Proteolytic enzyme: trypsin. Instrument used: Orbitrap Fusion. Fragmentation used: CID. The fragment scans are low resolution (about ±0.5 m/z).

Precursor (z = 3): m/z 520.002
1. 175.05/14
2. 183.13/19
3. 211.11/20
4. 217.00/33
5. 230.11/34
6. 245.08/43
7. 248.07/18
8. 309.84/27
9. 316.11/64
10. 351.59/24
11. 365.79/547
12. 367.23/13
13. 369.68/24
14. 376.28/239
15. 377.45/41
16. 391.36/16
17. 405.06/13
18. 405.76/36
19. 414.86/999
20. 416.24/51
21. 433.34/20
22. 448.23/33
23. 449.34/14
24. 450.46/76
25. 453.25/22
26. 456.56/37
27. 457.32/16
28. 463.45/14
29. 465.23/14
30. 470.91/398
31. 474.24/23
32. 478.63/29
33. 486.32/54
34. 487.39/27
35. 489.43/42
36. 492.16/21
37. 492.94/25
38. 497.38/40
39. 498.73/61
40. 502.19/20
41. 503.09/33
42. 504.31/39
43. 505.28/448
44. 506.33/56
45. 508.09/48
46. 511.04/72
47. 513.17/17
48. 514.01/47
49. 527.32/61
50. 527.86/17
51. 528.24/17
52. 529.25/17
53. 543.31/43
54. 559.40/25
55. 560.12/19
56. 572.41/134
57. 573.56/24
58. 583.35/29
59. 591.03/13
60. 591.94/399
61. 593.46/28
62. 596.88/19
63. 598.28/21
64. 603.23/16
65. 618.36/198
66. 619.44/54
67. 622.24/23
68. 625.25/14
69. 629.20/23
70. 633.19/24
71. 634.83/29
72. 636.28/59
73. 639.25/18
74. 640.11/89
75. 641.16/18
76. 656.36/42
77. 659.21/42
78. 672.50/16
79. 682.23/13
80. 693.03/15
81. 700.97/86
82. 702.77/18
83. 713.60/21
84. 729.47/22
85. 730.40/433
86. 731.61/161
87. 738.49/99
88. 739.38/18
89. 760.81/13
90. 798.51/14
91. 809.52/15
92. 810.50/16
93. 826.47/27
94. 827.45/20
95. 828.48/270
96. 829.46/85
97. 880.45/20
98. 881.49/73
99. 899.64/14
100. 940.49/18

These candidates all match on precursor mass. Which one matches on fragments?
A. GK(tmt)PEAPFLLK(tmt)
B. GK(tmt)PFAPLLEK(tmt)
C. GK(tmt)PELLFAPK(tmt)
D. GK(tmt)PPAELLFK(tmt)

Result: B, GK(tmt)PFAPLLEK(tmt). Matched ions (b and y): 10 for A, 17 for B, 8 for C and 7 for D.

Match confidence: 0.99
Ions assigned: 376.28 (y1); 505.28 (y2); 618.36 (y3); 828.48 (y5); 414.86 (y5++); 572.41 (y8++); 730.40 (b5); 365.79 (b5++); 470.91 (b7++); 527.32 (b8++); 591.94 (b9++); 377.45 (y1 isotope); 506.33 (y2 isotope); 619.44 (y3 isotope); 829.46 (y5 isotope)